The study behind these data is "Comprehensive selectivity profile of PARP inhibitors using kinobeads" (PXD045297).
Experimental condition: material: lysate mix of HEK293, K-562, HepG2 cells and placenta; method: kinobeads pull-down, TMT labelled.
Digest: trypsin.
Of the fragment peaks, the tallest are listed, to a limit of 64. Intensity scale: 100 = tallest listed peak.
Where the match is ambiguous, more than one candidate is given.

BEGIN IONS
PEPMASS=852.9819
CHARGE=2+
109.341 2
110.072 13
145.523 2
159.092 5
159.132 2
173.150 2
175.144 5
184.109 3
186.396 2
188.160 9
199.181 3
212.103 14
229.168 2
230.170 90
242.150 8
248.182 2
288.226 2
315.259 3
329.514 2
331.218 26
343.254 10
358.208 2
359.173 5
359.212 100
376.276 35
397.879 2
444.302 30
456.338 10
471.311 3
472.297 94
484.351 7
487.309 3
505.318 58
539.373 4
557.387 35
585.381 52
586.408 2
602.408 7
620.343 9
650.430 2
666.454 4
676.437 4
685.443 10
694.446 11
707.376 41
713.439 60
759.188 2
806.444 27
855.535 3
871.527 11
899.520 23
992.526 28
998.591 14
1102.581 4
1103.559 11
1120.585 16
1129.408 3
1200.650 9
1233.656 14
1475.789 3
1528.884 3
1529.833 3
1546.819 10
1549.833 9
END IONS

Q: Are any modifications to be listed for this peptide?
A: Yes. Reportable: a TMT 6/10/11-plex tag on the N-terminus and a TMT 6/10/11-plex tag on K10.

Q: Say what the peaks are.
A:
159.092 imm W
230.170 intact tag
242.150 int IQ
331.218 a1
359.212 b1
376.276 y1
444.302 a2
472.297 b2
487.309 y2-H2O
505.318 y2
557.387 a3
585.381 b3
620.343 y3
685.443 a4
707.376 y4
713.439 b4
806.444 y5
871.527 a5
899.520 b5
992.526 y6
998.591 b6
1102.581 y7-H2O
1103.559 y7-NH3
1120.585 y7
1200.650 b8
1233.656 y8

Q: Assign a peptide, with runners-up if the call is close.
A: [TMT6plex]-EIIQWVSDEK[TMT6plex] 99%

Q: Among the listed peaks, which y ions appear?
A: y1, y2, y3, y4, y5, y6, y7 and y8.

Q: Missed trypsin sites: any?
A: No missed sites.

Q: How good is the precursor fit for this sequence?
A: The calculated m/z equals 852.9823; accordingly, the error equals -0.4 ppm.